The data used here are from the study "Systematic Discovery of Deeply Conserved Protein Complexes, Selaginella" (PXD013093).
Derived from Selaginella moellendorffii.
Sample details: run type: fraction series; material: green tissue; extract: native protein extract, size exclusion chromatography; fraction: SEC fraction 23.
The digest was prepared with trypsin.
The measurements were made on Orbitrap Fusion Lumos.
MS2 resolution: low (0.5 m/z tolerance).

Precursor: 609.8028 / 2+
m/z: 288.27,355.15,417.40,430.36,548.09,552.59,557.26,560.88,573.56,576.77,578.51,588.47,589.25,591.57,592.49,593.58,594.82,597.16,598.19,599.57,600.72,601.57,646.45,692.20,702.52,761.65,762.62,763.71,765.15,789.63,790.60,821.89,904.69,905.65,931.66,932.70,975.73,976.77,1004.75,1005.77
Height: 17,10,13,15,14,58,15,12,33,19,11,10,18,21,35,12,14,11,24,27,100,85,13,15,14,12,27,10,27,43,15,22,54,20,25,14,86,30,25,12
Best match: DKADSEGVEIR (99%)
PTMs: none
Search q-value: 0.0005
Neutral mass: 1217.591 Da
Order taken from the database: G7-V8, I10-R11
What each peak is: 288.27 -> y2, 417.40 -> y3, 430.36 -> b4, 552.59 -> y10(2+), 573.56 -> y5, 600.72 -> precursor-18(2+), 646.45 -> b6, 702.52 -> y6, 789.63 -> y7, 790.60 -> y7+i, 904.69 -> y8, 905.65 -> y8+i, 931.66 -> b9, 932.70 -> b9+i, 975.73 -> y9, 976.77 -> y9+i